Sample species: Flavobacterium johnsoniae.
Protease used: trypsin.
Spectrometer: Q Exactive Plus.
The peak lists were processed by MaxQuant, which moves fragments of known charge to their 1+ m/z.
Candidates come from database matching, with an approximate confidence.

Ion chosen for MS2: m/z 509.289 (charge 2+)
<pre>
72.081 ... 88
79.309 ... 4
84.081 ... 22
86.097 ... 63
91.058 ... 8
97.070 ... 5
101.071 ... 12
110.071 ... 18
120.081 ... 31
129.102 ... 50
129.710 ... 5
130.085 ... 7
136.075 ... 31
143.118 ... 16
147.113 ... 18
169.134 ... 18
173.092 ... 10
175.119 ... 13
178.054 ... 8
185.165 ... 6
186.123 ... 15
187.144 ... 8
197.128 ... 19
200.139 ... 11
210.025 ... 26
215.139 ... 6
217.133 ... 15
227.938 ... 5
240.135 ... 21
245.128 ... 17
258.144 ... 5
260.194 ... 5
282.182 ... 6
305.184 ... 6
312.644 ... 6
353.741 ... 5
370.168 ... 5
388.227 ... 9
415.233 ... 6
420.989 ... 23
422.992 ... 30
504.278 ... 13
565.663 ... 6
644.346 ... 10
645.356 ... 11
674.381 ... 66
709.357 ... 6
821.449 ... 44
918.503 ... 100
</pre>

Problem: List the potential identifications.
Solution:
1) VPFGIAQTGK (confidence 99%)

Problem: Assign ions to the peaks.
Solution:
918.50 y9+
72.08 immonium V
674.38 y7+
86.10 immonium L/I
129.10 y1-H2O+
821.45 y8+
120.08 immonium F
84.08 immonium K-NH3
197.13 b2+
147.11 y1+
169.13 a2+
245.13 int. PF
217.13 int. PF-CO
186.12 y2-H2O+
504.28 y5+
101.07 immonium Q
130.09 y1-NH3+
415.23 y4-H2O+
305.18 y3+

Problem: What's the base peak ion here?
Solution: That peak, m/z 918.503, is y9+: the last 9 residues (PFGIAQTGK), charge 1+.

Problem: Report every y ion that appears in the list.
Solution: y1, y3, y5, y7, y8 and y9.

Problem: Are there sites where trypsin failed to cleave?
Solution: None.